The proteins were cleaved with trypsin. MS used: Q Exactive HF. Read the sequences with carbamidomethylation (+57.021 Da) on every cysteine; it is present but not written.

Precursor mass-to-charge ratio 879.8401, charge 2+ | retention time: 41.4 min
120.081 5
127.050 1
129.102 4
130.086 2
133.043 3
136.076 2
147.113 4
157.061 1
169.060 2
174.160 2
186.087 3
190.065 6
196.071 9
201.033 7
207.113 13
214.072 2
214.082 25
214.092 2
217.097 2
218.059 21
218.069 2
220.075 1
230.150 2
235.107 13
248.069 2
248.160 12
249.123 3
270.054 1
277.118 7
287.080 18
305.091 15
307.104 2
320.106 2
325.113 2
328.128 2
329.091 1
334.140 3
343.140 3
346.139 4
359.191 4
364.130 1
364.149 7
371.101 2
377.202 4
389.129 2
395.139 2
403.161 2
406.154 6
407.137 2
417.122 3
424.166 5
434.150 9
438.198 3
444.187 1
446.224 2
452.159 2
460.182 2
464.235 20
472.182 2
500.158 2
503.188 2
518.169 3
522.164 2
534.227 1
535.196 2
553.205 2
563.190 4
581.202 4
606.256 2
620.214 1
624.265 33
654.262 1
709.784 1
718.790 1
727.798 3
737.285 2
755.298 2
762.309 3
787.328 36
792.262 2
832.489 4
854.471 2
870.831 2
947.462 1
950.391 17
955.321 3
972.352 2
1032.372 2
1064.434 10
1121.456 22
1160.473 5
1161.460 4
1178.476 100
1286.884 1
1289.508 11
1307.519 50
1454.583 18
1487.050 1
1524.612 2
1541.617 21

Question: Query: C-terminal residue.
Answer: That is lysine (K).

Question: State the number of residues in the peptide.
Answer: 15 residues.

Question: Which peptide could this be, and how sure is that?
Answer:
  GCSFEGGNYYCSETK [99%]

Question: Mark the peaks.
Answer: 120.081 imm F, 129.102 y1-H2O, 130.086 y1-NH3, 133.043 imm C(cam), 136.076 imm Y, 147.113 y1, 190.065 a2, 207.113 internal-SF-CO, 217.097 internal-SF-H2O, 218.059 b2, 220.075 internal-CS-CO, 230.150 y2-H2O, 235.107 internal-SF, 248.069 internal-CS, 248.160 y2, 249.123 internal-FE-CO, 277.118 internal-FE, 287.080 b3-H2O, 305.091 b3, 334.140 internal-FEG, 346.139 internal-SFE-H2O, 359.191 y3-H2O, 364.149 internal-SFE, 377.202 y3, 395.139 internal-CSF, 424.166 a4, 434.150 b4-H2O, 446.224 y4-H2O, 452.159 b4, 464.235 y4, 553.205 a5, 563.190 b5-H2O, 581.202 b5, 606.256 y5-H2O, 620.214 b6-H2O, 624.265 y5, 654.262 y11^2, 718.790 y12-H2O^2, 727.798 y12^2, 762.309 y13-H2O^2, 787.328 y6, 792.262 b8-NH3, 870.831 p-H2O^2, 950.391 y7, 955.321 b9-NH3, 972.352 b9, 1064.434 y8, 1121.456 y9, 1160.473 y10-H2O, 1161.460 y10-NH3, 1178.476 y10, 1289.508 y11-H2O, 1307.519 y11, 1454.583 y12, 1541.617 y13

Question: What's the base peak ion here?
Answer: At m/z 1178.476: y10, corresponding to the last 10 residues (GGNYYCSETK), charge 1+.

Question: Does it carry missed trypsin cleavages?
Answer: None.

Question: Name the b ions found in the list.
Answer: b2, b3, b4, b5 and b9.